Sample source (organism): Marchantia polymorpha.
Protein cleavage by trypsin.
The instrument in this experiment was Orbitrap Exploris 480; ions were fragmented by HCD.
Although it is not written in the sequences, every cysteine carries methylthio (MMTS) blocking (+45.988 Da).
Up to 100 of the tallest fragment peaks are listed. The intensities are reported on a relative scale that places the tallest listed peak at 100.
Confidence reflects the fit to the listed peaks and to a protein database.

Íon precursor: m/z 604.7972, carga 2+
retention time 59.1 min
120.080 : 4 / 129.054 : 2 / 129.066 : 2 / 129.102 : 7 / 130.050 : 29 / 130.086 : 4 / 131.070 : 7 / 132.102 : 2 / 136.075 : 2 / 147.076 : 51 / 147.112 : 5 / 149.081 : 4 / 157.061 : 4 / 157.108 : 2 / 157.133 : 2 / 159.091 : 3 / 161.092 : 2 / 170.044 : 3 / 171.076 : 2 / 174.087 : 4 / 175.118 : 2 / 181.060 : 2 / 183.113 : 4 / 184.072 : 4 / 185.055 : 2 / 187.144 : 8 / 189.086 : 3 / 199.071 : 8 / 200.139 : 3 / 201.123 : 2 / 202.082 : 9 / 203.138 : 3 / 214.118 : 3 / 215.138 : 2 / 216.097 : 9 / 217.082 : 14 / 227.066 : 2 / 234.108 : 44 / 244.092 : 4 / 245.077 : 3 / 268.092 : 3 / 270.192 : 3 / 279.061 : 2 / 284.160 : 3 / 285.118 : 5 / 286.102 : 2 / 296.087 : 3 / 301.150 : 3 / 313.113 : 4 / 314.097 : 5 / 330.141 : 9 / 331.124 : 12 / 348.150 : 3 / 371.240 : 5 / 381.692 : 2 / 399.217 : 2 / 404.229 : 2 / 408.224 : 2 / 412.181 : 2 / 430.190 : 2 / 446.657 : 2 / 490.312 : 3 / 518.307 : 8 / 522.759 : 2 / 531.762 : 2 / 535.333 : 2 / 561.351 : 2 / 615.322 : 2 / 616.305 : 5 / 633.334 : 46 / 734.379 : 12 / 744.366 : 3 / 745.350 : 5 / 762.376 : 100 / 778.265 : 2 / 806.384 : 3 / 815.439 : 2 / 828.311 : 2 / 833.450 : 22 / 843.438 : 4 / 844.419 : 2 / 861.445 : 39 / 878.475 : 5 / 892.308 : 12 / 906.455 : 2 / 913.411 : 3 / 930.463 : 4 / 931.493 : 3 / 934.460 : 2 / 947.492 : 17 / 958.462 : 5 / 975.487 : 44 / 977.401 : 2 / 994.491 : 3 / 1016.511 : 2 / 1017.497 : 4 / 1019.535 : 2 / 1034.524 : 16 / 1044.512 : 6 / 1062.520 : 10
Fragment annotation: 147.08 -> y1 | 234.11 -> y2 | 348.15 -> y3 | 270.19 -> b2 | 371.24 -> b3 | 518.31 -> b4 | 633.33 -> b5 | 762.38 -> b6 | 381.69 -> b6++ | 861.45 -> b7 | 975.49 -> b8 | 1062.52 -> b9 | 531.76 -> b9++ | 129.07 -> y1-H2O | 130.05 -> y1-NH3 | 216.10 -> y2-H2O | 217.08 -> y2-NH3 | 330.14 -> y3-H2O | 331.12 -> y3-NH3 | 430.19 -> y4-NH3 | 615.32 -> b5-H2O | 616.31 -> b5-NH3 | 744.37 -> b6-H2O | 745.35 -> b6-NH3 | 843.44 -> b7-H2O | 844.42 -> b7-NH3 | 958.46 -> b8-NH3 | 1044.51 -> b9-H2O | 522.76 -> b9-H2O++ | 490.31 -> a4 | 734.38 -> a6 | 833.45 -> a7 | 947.49 -> a8 | 1034.52 -> a9 | 174.09 -> int(NS-CO) | 184.07 -> int(NS-H2O) | 187.14 -> int(LT-CO) | 202.08 -> int(NS) | 214.12 -> int(VN) | 215.14 -> int(LT) | 227.07 -> int(DE-H2O) | 245.08 -> int(DE) | 301.15 -> int(VNS) | 120.08 -> F immonium
Assignment: RLTFDEVNSQ
Estimated confidence: 99%
Competing matches: none
Modifications: none
Formula: C51H81N15O19
Theoretical neutral mass: 1207.5833 Da
Share of listed intensity explained: 77%
Cleavages seen: 8 of 9
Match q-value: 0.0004
Source protein: 33 kDa subunit of oxygen evolving system of photosystem II (AXG93_4295s1910, A0A176WD99)
Measured neutral mass: 1207.580 Da